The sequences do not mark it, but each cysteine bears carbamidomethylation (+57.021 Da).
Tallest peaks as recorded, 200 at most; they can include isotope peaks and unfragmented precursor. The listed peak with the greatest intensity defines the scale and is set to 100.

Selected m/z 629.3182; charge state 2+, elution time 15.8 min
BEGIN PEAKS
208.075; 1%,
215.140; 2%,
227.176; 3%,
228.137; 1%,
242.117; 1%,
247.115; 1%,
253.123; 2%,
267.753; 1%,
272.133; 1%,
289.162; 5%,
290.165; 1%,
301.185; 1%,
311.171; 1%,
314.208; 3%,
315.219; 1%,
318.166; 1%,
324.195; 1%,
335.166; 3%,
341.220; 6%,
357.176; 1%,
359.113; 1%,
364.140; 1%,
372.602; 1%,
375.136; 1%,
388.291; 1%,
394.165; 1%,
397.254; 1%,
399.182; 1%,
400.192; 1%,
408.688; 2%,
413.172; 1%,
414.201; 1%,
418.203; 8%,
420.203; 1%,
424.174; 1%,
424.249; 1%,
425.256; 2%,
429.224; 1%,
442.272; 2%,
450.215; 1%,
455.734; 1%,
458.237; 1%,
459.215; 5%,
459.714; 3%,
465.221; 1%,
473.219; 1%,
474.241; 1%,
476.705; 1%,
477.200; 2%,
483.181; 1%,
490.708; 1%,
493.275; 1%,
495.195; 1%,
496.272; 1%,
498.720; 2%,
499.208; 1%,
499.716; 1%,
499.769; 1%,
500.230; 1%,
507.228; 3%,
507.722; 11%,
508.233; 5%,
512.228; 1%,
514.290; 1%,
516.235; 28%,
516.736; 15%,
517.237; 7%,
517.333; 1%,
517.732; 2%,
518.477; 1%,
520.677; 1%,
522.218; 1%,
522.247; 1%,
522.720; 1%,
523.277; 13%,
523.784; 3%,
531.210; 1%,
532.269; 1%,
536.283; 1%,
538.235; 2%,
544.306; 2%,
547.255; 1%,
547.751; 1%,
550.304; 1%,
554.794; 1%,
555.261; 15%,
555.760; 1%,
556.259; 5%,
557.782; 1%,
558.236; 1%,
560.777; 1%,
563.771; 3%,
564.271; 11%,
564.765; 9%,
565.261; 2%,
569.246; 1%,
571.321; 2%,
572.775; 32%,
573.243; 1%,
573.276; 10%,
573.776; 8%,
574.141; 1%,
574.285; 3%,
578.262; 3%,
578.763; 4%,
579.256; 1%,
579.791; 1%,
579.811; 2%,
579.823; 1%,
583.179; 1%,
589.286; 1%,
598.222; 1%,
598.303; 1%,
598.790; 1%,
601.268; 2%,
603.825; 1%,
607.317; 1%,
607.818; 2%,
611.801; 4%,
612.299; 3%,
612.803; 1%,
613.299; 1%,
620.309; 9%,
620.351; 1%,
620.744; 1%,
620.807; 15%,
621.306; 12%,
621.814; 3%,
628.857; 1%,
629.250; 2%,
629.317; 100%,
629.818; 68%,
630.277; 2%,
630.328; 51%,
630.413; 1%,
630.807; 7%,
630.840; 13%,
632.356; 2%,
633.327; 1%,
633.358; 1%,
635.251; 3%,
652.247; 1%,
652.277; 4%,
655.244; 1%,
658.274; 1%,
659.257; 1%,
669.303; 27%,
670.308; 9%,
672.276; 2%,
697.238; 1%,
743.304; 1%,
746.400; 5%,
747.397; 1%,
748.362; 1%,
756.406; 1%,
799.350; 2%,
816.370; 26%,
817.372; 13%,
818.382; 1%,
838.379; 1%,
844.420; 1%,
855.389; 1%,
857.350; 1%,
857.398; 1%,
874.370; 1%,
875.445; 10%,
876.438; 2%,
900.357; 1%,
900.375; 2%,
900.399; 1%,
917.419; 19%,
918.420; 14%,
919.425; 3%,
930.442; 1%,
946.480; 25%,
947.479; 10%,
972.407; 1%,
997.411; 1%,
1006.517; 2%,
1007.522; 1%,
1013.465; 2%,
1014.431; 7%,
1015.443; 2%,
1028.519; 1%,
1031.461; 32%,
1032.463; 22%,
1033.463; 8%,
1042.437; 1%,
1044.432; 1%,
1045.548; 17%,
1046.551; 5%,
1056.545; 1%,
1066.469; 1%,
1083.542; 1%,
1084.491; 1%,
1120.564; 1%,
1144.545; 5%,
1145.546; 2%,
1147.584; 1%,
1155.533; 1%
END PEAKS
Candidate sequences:
1. ILNTFNHENR - 0.99
Elemental formula: C54H84N18O17 | Monoisotopic mass: 1256.6262 Da | Backbone bonds with an ion: 8 of 9
Peak identities: 227.176 [b2], 272.133 [y2-NH3], 289.162 [y2], 290.165 [y2 isotope], 324.195 [b3-NH3], 341.220 [b3], 400.192 [y3-H2O], 408.688 [y6(2+)], 418.203 [y3], 424.249 [b4-H2O], 459.215 [y7(2+)], 459.714 [y7(2+) isotope], 495.195 [internal NHEN], 507.228 [y8-H2O(2+)], 507.722 [y8-NH3(2+)], 516.235 [y8(2+)], 516.736 [y8(2+) isotope], 517.237 [y8(2+) 2nd isotope], 538.235 [y4-NH3], 555.261 [y4], 563.771 [y9-H2O(2+)], 564.271 [y9-NH3(2+)], 571.321 [b5-H2O], 572.775 [y9(2+)], 573.276 [y9(2+) isotope], 573.776 [y9(2+) 2nd isotope], 620.309 [p-H2O(2+)], 620.807 [p-NH3(2+)], 621.306 [p-NH3(2+) isotope], 629.317 [p(2+)], 629.818 [p(2+) isotope], 652.277 [y5-NH3], 669.303 [y5], 670.308 [y5 isotope], 799.350 [y6-NH3], 816.370 [y6], 817.372 [y6 isotope], 818.382 [y6 2nd isotope], 900.399 [y7-NH3], 917.419 [y7], 918.420 [y7 isotope], 919.425 [y7 2nd isotope], 1014.431 [y8-NH3], 1015.443 [y8-NH3 isotope], 1031.461 [y8], 1032.463 [y8 isotope], 1033.463 [y8 2nd isotope], 1144.545 [y9], 1145.546 [y9 isotope]

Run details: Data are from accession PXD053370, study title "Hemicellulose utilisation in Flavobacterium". The sample originates from Flavobacterium sp. F52. Proteolytic enzyme: trypsin. Instrument for these spectra: Orbitrap Fusion.